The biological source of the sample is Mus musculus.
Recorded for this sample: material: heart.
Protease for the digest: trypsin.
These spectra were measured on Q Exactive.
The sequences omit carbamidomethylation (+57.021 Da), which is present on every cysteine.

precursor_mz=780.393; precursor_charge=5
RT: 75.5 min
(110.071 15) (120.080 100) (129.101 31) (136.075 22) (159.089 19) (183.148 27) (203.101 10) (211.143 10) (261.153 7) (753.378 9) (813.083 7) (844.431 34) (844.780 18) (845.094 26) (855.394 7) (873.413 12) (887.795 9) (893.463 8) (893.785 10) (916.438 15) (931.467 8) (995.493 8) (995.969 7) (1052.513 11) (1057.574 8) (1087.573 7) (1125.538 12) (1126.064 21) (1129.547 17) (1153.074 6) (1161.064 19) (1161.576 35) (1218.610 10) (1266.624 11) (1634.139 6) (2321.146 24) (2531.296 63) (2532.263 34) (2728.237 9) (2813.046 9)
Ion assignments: nothing assigned
Putative peptide: unidentified